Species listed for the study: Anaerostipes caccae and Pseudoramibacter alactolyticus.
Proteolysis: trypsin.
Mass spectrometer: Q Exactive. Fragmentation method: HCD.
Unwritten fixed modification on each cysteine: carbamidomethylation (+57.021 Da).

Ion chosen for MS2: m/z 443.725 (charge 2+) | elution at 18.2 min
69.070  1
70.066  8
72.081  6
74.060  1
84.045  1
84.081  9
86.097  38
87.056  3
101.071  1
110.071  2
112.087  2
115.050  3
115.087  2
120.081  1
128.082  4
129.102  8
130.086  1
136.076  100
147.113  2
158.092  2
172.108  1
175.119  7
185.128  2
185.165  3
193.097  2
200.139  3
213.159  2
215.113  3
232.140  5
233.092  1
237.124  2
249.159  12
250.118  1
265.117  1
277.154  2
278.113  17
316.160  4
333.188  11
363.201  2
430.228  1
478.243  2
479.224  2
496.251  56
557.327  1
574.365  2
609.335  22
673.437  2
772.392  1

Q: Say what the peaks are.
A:
| m/z | ion |
|---|---|
| 175.119 | y1 |
| 232.140 | y2 |
| 333.188 | y3 |
| 496.251 | y4 |
| 609.335 | y5 |
| 772.392 | y6 |
| 115.050 | b2 |
| 278.113 | b3 |
| 158.092 | y1-NH3 |
| 215.113 | y2-NH3 |
| 316.160 | y3-NH3 |
| 478.243 | y4-H2O |
| 479.224 | y4-NH3 |
| 87.056 | a2 |
| 250.118 | a3 |
| 237.124 | int YT-CO |
| 249.159 | int YI-CO |
| 265.117 | int YT |
| 277.154 | int YI |
| 74.060 | Imm-T |
| 86.097 | Imm-L/I |
| 112.087 | Imm-R-NH3 |
| 136.076 | Imm-Y |

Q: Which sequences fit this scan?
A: GGYIYTGR [0.99]

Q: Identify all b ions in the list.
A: b2 and b3.

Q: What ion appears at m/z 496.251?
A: The peak at m/z 496.251 is assigned to y4, which represents the last 4 residues (YTGR), charge 1+.

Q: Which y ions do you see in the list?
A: y1, y2, y3, y4, y5 and y6.

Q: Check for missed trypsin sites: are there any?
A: Missed cleavages: none.